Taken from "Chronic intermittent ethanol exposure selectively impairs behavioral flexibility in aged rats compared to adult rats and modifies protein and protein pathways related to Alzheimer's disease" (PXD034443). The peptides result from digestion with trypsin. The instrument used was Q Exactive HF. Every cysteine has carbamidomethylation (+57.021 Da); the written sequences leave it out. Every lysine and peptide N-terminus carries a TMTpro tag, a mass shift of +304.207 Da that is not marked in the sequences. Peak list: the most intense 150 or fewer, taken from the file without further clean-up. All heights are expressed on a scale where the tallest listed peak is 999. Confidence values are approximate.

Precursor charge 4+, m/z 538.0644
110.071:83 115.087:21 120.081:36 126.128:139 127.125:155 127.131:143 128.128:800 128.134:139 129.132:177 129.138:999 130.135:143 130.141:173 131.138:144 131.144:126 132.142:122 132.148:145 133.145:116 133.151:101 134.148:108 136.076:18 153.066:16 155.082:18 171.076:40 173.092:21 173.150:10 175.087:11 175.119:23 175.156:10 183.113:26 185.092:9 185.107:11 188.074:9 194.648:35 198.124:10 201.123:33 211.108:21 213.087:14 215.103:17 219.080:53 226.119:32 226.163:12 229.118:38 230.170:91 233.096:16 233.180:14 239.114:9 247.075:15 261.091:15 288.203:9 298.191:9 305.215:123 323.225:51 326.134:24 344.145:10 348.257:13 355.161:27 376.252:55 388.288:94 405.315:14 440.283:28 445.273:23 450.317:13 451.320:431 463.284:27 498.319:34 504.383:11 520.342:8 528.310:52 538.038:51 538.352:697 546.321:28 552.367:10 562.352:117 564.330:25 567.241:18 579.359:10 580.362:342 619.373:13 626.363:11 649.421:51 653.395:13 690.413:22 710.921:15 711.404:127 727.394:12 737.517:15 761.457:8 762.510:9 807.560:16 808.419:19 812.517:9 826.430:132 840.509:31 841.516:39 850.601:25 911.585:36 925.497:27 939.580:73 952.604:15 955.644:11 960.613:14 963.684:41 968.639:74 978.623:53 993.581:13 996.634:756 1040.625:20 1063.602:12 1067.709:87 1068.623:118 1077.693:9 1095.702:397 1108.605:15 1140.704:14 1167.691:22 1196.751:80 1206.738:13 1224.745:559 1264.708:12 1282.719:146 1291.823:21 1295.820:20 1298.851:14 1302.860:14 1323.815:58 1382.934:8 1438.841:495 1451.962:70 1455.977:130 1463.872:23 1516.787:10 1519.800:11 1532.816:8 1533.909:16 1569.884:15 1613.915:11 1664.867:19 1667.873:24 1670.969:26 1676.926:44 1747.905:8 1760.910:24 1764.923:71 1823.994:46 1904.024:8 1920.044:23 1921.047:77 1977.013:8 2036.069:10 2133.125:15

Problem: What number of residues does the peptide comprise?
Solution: 11 residues long.

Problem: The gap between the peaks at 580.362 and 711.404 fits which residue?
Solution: Difference 131.042, in line with methionine (M) (residue mass 131.040).

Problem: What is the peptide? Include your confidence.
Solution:
1. ASTKVEVDMEK: 99%

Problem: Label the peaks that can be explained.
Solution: 126.128 [reporter ion], 127.125 [reporter ion], 127.131 [reporter ion], 128.128 [reporter ion], 128.134 [reporter ion], 129.132 [reporter ion], 129.138 [reporter ion], 130.135 [reporter ion], 130.141 [reporter ion], 131.138 [reporter ion], 131.144 [reporter ion], 132.142 [reporter ion], 132.148 [reporter ion], 133.145 [reporter ion], 133.151 [reporter ion], 134.148 [reporter ion], 201.123 [int(VE-CO)], 211.108 [int(VE-H2O)], 215.103 [int(VD)], 219.080 [int(DM-CO)], 226.163 [y1^2], 229.118 [int(VE)], 233.096 [int(ME-CO)], 247.075 [int(DM)], 261.091 [int(ME)], 305.215 [cleaved tag], 326.134 [int(EVD-H2O)], 344.145 [int(EVD)], 348.257 [a1], 376.252 [b1], 445.273 [b2-H2O], 451.320 [y1], 463.284 [b2], 546.321 [b3-H2O], 562.352 [y2-H2O], 564.330 [b3], 580.362 [y2], 710.921 [b8-H2O^2], 711.404 [y3], 808.419 [y4-H2O], 826.430 [y4], 925.497 [y5], 968.639 [a4], 978.623 [b4-H2O], 996.634 [b4], 1067.709 [a5], 1077.693 [b5-H2O], 1095.702 [b5], 1196.751 [a6], 1206.738 [b6-H2O], 1224.745 [b6], 1295.820 [a7], 1323.815 [b7], 1438.841 [b8], 1569.884 [b9]

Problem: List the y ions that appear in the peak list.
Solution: y1, y2, y3, y4 and y5.